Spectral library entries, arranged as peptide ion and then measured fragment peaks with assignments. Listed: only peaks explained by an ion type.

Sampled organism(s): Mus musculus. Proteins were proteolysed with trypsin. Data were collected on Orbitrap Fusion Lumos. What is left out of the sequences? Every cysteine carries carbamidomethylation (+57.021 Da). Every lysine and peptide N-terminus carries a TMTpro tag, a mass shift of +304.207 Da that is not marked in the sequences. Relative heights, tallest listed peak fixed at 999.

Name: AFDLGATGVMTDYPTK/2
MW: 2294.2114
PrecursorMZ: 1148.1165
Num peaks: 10
305.217 261 tag ion
376.253 477 b1+
451.322 305 y1+
638.349 999 b3+
649.419 763 y3+
751.441 193 b4+
812.493 440 y4+
879.488 288 b6+
1037.551 170 b8+
1136.632 248 b9+
Estimated confidence: 0.99

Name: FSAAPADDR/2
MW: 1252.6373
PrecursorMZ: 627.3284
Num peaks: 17
112.087 96 immonium R-NH3
158.094 109 y1-NH3+
175.120 680 y1+
273.120 85 y2-NH3+
284.124 97 internal-PAD
290.148 999 y2+
305.216 196 tag ion
424.295 96 a1+
452.283 116 b1+
539.317 84 b2+
556.241 141 y5-NH3+
573.263 138 y5+
610.358 166 b3+
681.389 204 b4+
715.341 87 y7+
802.381 114 y8+
1079.516 102 b8+
Estimated confidence: 0.99

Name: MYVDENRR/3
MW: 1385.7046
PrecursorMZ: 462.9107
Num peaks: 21
104.053 158 immonium M
112.087 290 immonium R-NH3
136.076 824 immonium Y
175.120 999 y1+
214.624 96 y3-NH3++
223.136 377 y3++
278.653 198 y4-H2O++
279.147 113 y4-NH3++
287.658 700 y4++
305.216 280 tag ion
400.194 93 internal-ENR
408.263 234 a1+
428.240 158 y3-NH3+
436.255 662 b1+
476.239 126 y7++
557.280 287 y4-NH3+
571.324 150 a2+
599.317 477 b2+
672.307 538 y5-NH3+
771.379 296 y6-NH3+
934.441 446 y7-NH3+
Estimated confidence: 0.95